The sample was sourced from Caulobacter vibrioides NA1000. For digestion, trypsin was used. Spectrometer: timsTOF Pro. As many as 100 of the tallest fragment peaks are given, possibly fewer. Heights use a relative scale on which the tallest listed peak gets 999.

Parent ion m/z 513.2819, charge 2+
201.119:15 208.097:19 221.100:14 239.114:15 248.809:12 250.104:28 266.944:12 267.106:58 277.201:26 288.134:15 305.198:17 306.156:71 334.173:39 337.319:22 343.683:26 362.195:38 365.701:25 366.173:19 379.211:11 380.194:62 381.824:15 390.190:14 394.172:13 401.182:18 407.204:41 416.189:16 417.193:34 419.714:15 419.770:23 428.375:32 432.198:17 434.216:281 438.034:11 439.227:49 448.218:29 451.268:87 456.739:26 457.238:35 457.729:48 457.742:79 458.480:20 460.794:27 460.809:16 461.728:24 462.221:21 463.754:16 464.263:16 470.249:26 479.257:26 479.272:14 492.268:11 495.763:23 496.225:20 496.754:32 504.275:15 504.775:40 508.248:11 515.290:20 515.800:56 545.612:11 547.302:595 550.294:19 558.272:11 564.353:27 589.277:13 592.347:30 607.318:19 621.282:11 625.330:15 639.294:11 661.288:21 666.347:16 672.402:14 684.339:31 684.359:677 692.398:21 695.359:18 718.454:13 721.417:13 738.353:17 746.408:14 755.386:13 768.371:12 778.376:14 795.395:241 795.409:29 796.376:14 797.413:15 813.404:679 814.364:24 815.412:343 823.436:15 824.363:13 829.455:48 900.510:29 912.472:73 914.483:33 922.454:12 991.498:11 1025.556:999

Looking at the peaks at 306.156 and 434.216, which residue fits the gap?
The residue mass of glutamine (Q) is 128.059, which matches the gap of 128.060.

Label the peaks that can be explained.
306.16 [y2 +MR]; 434.22 [y3 +Q]; 547.30 [y4 +L]; 684.36 [y5 +H]; 813.40 [y6 +E]; 407.20 [y6++]; 912.47 [y7 +V]; 456.74 [y7++]; 479.26 [b4]; 592.35 [b5 +L]; 417.19 [y3-NH3]; 334.17 [y5-NH3++]; 795.40 [y6-H2O]; 796.38 [y6-NH3]; 451.27 [a4]; 564.35 [a5]; 504.28 [precursor-H2O++]; 504.78 [precursor-NH3++]; 1025.56 [precursor]; 239.11 [int EH-CO]; 267.11 [int EH]; 379.21 [int HLQ]; 380.19 [int EHL]; 508.25 [int EHLQ]

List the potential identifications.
{"LVEHLQMR": 0.99}

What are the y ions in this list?
y2, y3, y4, y5, y6 and y7.

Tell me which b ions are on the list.
b4 and b5.